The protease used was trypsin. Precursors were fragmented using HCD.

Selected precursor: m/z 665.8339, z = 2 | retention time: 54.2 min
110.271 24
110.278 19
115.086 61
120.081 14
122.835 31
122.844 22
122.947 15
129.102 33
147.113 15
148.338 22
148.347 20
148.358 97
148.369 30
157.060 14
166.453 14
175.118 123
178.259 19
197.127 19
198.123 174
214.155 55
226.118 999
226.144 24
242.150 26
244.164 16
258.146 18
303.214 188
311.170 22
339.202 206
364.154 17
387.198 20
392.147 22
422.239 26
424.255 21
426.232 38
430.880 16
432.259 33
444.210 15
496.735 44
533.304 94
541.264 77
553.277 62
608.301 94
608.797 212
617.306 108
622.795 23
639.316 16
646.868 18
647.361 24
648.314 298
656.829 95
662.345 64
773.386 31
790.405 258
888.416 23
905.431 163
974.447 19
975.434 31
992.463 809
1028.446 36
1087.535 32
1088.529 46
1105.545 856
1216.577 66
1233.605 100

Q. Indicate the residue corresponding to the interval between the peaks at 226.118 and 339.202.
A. Difference 113.084, in line with leucine or isoleucine (L/I) (residue mass 113.084).

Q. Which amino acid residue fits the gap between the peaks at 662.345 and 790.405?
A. The step is 128.060; glutamine (Q) has residue mass 128.059 and matches it.

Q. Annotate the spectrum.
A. b2 at 226.12, y9 at 1105.55, y8 at 992.46, y6 at 790.41, y10-NH3²⁺ at 608.80, b3 at 339.20, y2 at 303.21, a2 at 198.12, y7 at 905.43, y1 at 175.12, y10²⁺ at 617.31, y10 at 1233.61, prec-H2O²⁺ at 656.83, y10-H2O²⁺ at 608.30, y4 at 533.30, b5 at 541.26, y10-NH3 at 1216.58, y5 at 662.35, y9²⁺ at 553.28, QI-CO internal at 214.16, y9-NH3 at 1088.53, y8²⁺ at 496.74, b4 at 426.23, b9 at 1028.45, y3 at 432.26, y9-H2O at 1087.54, y8-NH3 at 975.43, QI internal at 242.15, y8-H2O at 974.45, EK internal at 258.15, y7-H2O²⁺ at 444.21

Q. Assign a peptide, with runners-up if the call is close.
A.
1) PQISDQETEKR [99%]

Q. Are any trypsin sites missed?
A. The enzyme failed to cut after K10, giving a count of 1.

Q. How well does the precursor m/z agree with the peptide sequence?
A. The theoretical m/z is 665.8335, which gives an error of +0.6 ppm.